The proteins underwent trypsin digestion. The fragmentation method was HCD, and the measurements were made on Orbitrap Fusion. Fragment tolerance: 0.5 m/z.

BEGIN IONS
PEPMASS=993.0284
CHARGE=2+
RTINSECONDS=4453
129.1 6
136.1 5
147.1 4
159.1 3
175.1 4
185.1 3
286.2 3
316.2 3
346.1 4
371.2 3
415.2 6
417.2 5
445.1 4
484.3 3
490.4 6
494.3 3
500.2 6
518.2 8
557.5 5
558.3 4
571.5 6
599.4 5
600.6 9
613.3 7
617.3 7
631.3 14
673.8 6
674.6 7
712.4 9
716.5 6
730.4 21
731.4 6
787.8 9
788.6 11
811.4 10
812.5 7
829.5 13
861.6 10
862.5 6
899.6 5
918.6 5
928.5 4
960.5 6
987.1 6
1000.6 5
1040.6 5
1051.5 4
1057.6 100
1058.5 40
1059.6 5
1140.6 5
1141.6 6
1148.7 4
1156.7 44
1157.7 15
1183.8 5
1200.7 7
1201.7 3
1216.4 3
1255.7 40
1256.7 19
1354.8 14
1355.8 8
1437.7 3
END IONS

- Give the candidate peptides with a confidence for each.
  TAIECLVVVPVSQASANQR
Confidence: 99%
Also possible: none

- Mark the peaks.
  [(175.1, "y1"), (417.2, "y3"), (861.6, "y8"), (960.5, "y9"), (1057.6, "y10"), (1156.7, "y11"), (1255.7, "y12"), (1354.8, "y13"), (415.2, "b4"), (518.2, "b5"), (631.3, "b6"), (730.4, "b7"), (829.5, "b8"), (928.5, "b9"), (1040.6, "y10-NH3"), (500.2, "b5-H2O"), (613.3, "b6-H2O"), (712.4, "b7-H2O"), (811.4, "b8-H2O"), (1183.8, "a12"), (731.4, "b7 M+1"), (862.5, "y8 M+1"), (1058.5, "y10 M+1"), (1157.7, "y11 M+1"), (1256.7, "y12 M+1"), (1355.8, "y13 M+1")]